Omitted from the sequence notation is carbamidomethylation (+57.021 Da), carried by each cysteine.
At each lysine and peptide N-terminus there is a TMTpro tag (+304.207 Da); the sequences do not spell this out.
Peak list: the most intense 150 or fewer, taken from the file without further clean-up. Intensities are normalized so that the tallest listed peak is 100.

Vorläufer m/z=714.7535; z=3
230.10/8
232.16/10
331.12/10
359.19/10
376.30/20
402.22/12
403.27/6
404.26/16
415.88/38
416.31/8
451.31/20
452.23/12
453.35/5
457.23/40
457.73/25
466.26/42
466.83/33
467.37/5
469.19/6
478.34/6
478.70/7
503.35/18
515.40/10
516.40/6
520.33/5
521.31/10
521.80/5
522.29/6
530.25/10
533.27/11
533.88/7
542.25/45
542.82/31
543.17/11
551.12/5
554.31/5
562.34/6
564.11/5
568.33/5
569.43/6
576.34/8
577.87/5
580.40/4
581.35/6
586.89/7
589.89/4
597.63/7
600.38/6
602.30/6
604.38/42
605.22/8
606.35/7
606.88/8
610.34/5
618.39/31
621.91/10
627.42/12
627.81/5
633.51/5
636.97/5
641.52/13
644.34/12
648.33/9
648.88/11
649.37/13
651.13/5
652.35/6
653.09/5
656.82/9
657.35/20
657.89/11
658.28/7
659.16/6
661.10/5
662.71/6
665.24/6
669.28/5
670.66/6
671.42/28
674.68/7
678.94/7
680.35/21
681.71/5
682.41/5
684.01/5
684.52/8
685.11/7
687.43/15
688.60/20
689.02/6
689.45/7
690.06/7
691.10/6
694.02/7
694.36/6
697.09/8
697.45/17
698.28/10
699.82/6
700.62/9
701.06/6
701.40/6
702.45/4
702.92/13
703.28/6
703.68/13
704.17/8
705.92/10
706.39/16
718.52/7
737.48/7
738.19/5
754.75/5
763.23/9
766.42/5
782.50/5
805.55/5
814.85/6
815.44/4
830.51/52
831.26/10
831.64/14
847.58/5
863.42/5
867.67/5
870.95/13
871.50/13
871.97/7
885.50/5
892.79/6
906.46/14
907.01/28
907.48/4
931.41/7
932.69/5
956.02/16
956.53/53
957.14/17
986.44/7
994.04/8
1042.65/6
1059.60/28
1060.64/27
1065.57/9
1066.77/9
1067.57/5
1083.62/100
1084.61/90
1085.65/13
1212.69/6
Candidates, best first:
1. VEALITQPTGIAEIAVGR, probability 99%
Calculated mass: 2141.2381 Da | Precursor mass error: +0.3 ppm | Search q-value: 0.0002 | Protein match: Peroxynitrite isomerase (KY5_1368, A0A291Q4F7) | Position in protein: 101-118 | Observed mass: 2141.239 Da
Identified fragments: 232.16 y2, 331.12 y3, 376.30 a1, 402.22 y4, 404.26 b1, 415.88 b5++, 466.26 b6++, 515.40 y5, 533.27 b2, 542.25 y11++, 576.34 a3, 604.38 b3, 605.22 b3 isotope, 627.42 y6-NH3, 644.34 y6, 656.82 y13++, 657.89 b10++, 697.45 y7-H2O, 698.28 y7-H2O isotope, 830.51 b5, 870.95 b14++, 885.50 y9, 906.46 b15++, 956.53 b16++, 1059.60 b7, 1083.62 y11

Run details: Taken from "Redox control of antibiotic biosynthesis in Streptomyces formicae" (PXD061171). organism=Streptomyces formicae. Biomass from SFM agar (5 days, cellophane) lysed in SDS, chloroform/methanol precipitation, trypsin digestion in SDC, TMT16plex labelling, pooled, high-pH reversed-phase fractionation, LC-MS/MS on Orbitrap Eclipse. Sample conditions: material: whole-cell biomass; medium: SFM agar; time: 5 days growth. Digestion was done with trypsin. Spectra were recorded on Orbitrap Eclipse using CID fragmentation. The fragment scans are low resolution (about ±0.5 m/z).